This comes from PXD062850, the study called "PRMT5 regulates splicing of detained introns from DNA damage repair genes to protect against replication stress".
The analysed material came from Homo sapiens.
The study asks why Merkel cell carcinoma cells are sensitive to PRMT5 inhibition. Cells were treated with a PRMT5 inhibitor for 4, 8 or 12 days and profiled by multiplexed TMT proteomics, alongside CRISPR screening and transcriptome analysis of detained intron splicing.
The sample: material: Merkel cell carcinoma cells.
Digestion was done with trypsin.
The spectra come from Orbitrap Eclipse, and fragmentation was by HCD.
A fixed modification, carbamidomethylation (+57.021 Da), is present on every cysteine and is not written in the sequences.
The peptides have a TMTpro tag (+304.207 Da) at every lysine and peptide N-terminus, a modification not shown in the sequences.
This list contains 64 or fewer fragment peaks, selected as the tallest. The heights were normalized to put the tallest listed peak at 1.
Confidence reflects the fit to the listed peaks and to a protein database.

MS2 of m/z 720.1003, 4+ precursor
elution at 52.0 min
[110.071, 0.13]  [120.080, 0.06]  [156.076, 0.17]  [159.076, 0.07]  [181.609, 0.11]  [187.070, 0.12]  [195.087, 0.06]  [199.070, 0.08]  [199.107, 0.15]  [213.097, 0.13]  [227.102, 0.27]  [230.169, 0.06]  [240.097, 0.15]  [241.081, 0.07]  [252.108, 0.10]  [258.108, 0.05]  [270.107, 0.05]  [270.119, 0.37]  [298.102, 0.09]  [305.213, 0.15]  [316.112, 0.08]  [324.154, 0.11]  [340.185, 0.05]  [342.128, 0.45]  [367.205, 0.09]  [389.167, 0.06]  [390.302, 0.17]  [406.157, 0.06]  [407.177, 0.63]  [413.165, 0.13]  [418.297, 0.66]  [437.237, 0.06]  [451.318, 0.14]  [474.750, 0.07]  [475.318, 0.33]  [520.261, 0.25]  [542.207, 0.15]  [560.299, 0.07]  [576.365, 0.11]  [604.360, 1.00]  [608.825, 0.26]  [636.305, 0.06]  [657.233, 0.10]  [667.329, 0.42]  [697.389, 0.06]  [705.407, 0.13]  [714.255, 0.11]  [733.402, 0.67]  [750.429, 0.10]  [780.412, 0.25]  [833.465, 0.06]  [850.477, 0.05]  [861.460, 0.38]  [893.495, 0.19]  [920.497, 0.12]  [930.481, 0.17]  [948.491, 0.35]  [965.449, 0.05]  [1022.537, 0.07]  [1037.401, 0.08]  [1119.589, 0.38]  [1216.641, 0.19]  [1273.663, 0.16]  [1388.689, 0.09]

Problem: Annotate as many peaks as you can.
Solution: y1 +H 156.076 | y2 +G 213.097 | y3 +G 270.119 | y4 +H 407.177 | y5 +I 520.261 | y6 +F 667.329 | y7 +L 780.412 | y8 +L 893.495 | y9 +E 1022.537 | y10 +P 1119.589 | y10++ 560.299 | y11 +P 1216.641 | y11++ 608.825 | y12 +G 1273.663 | y13 +D 1388.689 | y18++ 965.449 | b1 +I 418.297 | b2 +G 475.318 | b3 +E 604.360 | b4 +E 733.402 | b5 +Q 861.460 | b6 +S 948.491 | y2-H2O 195.087 | y3-H2O 252.108 | y4-H2O 389.167 | b6-H2O 930.481 | a1 390.302 | a3 576.365 | a4 705.407 | a5 833.465 | a6 920.497 | internal-GE-CO 159.076 | internal-GE 187.070 | internal-PE-CO 199.107 | internal-PE 227.102 | internal-EQ-H2O 240.097 | internal-EQ 258.108 | internal-DGP 270.107 | internal-GEE-H2O 298.102 | internal-GEE 316.112 | internal-PPE 324.154 | internal-PEL 340.185 | internal-PED 342.128 | internal-PEDA 413.165 | internal-PPEL 437.237 | internal-PEDAE 542.207 | internal-PEDAED 657.233 | internal-PPELLF 697.389 | imm H 110.071 | imm F 120.080 | cleaved tag 305.213

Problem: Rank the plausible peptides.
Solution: {"IGEEQSPEDAEDGPPELLFIHGGH": "99%"}

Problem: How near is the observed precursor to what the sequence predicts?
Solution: Computed m/z 720.1020, giving -2.4 ppm error.

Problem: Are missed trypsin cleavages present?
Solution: No missed sites.

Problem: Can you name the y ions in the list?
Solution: y1, y2, y3, y4, y5, y6, y7, y8, y9, y10, y11, y12, y13 and y18.